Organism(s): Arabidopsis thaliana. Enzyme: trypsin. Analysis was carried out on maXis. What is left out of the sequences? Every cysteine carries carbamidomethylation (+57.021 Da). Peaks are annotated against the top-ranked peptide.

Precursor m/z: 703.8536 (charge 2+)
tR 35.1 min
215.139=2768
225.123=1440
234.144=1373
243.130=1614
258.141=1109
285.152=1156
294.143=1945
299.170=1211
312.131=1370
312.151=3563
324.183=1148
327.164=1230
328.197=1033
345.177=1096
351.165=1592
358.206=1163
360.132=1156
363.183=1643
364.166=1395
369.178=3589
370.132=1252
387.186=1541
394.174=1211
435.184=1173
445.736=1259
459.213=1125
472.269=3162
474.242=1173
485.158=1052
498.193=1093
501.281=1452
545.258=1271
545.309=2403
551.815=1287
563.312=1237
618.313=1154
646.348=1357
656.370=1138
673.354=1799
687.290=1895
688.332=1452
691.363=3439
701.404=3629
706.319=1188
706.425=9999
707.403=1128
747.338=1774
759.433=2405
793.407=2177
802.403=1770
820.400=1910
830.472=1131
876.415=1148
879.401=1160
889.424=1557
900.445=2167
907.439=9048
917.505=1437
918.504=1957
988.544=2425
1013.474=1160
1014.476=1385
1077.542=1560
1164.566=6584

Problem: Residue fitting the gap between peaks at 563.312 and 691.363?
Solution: Between the peaks lies a gap of 128.051, matching glutamine (Q), for which the residue mass is 128.059.

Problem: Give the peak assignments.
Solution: 234.144 is y2+ | 363.183 is y3+ | 563.312 is y5+ | 691.363 is y6+ | 820.400 is y7+ | 907.439 is y8+ | 1077.542 is y10+ | 1164.566 is y11+ | 243.130 is b2+ | 387.186 is b4+ | 345.177 is y3-H2O+ | 673.354 is y6-H2O+ | 802.403 is y7-H2O+ | 889.424 is y8-H2O+ | 225.123 is b2-H2O+ | 312.151 is b3-H2O+ | 369.178 is b4-H2O+ | 215.139 is a2+

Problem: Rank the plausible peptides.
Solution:
- EISGLSEQSLESK [near certain]

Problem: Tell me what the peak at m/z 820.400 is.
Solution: The ion y7+ gives the peak at m/z 820.400; it corresponds to the last 7 residues (EQSLESK), charge 1+.

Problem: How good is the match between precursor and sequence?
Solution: Taking 703.8541 as the calculated m/z, the error equals -0.7 ppm.

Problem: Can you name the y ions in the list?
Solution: y2, y3, y5, y6, y7, y8, y10 and y11.

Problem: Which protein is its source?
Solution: (thale cress) hypothetical protein (AT9943_LOCUS2334, A0A7G2DX04), residues 1542 to 1554; the same sequence is also encoded elsewhere (other genes: 5).